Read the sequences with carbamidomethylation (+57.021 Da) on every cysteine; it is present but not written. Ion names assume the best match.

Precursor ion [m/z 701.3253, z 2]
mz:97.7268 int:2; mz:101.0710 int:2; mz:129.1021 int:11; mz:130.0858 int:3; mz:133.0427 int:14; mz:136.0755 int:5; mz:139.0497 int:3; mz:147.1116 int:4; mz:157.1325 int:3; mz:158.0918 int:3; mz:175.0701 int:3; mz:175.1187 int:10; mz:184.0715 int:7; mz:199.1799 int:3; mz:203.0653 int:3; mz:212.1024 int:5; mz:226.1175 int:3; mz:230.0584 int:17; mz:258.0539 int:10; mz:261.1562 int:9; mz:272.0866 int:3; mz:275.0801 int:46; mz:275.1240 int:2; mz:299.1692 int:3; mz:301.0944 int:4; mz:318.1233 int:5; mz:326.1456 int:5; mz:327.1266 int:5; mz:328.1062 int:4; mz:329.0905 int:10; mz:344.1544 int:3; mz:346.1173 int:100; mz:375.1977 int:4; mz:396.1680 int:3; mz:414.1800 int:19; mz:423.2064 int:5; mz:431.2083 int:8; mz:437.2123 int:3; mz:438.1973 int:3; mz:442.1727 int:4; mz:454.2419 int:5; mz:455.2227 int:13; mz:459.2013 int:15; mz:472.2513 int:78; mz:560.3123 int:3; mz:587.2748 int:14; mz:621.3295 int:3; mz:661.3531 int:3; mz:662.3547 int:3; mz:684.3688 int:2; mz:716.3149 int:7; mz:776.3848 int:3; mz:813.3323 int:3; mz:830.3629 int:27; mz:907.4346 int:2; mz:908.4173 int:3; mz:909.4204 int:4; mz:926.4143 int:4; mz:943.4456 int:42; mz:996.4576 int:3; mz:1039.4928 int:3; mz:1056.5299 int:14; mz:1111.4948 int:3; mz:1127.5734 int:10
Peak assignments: y1 +K = 147.1116 | y2 +N = 261.1562 | y3 +N = 375.1977 | y4 +P = 472.2513 | y5 +D = 587.2748 | y6 +E = 716.3149 | y7 +N = 830.3629 | y8 +I = 943.4456 | y9 +I = 1056.5299 | y10 +A = 1127.5734 | b2 +CN = 275.0801 | b3 +A = 346.1173 | b4 +I = 459.2013 | y1-H2O = 129.1021 | y1-NH3 = 130.0858 | y4-H2O = 454.2419 | y4-NH3 = 455.2227 | y7-NH3 = 813.3323 | y8-NH3 = 926.4143 | b2-NH3 = 258.0539 | b3-H2O = 328.1062 | b3-NH3 = 329.0905 | b4-NH3 = 442.1727 | a1 = 133.0427 | a3 = 318.1233 | a4 = 431.2083 | int PN = 212.1024 | int NAI = 299.1692 | int PNN = 326.1456 | int DPN = 327.1266
Top hit: CNAIINEDPNNK, probability 0.99
Modified residues: only the fixed ones; Elemental formula: C56H92N18O22S; Theoretical neutral mass: 1400.6354 Da; Error: +0.4 ppm; Bonds covered: 10 of 11; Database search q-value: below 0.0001

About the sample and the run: Source species: Mus musculus. Sample details: material: whole brain; genotype: microglia-specific Grb2 knockout (Cx3cr1-Cre Grb2 fl/fl); health: hydrocephalus. Protease: trypsin. The mass spectrometer used was Q Exactive Plus, with HCD as the fragmentation method.